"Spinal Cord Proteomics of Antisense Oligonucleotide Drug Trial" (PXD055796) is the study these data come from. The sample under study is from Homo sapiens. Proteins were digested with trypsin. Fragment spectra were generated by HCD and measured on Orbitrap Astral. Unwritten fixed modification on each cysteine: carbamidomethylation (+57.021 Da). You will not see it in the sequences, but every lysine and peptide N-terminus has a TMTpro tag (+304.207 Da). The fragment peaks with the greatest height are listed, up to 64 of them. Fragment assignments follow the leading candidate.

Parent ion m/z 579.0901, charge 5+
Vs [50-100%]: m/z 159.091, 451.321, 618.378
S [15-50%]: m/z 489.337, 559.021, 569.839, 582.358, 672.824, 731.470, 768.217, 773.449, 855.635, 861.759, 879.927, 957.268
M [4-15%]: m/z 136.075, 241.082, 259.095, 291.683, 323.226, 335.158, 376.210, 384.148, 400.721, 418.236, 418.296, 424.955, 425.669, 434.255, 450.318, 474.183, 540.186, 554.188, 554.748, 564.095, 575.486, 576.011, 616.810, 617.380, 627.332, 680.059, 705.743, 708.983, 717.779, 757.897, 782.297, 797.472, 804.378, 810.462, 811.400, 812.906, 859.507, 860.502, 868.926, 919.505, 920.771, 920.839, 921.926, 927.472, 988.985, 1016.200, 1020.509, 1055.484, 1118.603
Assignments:
- y1, 451.321
- y2, 582.358
- y2^2+, 291.683
- b1, 418.296
- b2, 489.337
- b3, 618.378
- b4, 731.470
- b5, 860.502
- b7, 1118.603
- y3-17^2+, 376.210
- precursor-18^5+, 575.486
- int(EEQS), 474.183
- imm(W), 159.091
Peptide: IAELEEEQSQGSTTNSDWMK, 0.90
Calculated monoisotopic mass: 2890.4152 Da; Precursor mass error: -0.4 ppm; Share of listed intensity explained: 42%; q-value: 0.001; Source protein: Microtubule-associated protein 1B (MAP1B, P46821); Species: Homo sapiens